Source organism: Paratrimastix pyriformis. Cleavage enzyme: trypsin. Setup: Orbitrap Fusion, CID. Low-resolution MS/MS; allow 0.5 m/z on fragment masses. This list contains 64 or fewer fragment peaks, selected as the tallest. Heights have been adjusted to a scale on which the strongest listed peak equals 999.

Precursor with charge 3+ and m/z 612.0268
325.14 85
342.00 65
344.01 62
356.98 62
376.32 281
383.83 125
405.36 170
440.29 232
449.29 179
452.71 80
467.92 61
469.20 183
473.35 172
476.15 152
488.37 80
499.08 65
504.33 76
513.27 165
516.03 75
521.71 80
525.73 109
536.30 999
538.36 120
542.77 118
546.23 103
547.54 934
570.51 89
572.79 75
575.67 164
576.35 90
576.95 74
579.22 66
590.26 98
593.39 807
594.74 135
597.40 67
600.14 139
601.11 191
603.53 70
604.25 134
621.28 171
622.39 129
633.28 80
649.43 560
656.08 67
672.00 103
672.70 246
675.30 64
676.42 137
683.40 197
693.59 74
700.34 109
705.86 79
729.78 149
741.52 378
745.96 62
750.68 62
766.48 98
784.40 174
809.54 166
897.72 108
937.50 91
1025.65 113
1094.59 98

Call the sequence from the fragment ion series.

For precursor m/z 612.0268 and charge 3+: neutral mass 1833.059 Da.

From the C-terminus, the y series, with water plus one proton (19.018) as its origin:
y1 376.32: +357.30 = K(+229.16)
y2 536.30: +159.98 = C(+57.02)
y3 649.43: +113.13 = L/I
y4 809.54: +160.11 = C(+57.02)
y5 937.50: +127.96 = Q
Intact peptide (MH+) less the final y ion: 896.57 = residues left unassigned

Stepping through the b ions from the N-terminus, beginning from a proton (1.007):
b ion 570.51: +569.50 = residues left unassigned
b ion 683.40: +112.89 = L/I
b ion 784.40: +101.00 = T
b ion 897.72: +113.32 = L/I
b ion 1025.65: +127.93 = Q

Result: [gap 569.50]LTLQC(cam)LC(cam)K(tmt), incomplete where a mass is shown. L stands for leucine or isoleucine, which have the same mass.

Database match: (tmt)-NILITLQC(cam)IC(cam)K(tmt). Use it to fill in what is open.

569.50: (tmt)-NIL, 569.374 by calculation
Total: 1833.062 Da calculated, 1833.059 Da from the precursor.

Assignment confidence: 99%
Matched peaks:
- y1, 376.32
- b5-H2O++, 383.83
- y4++, 405.36
- b2-NH3 or b6-H2O++, 440.29
- b6++, 449.29
- y5++, 469.20
- b7-H2O++, 504.33
- b7++, 513.27
- y6++, 525.73
- y2, 536.30
- b3, 570.51
- y7++, 576.35
- b8++, 593.39
- y8++, 633.28
- y3, 649.43
- b4, 683.40
- b10++, 729.78
- y10++, 745.96
- b5-H2O, 766.48
- b5, 784.40
- y4, 809.54
- b6, 897.72
- y5, 937.50
- b7, 1025.65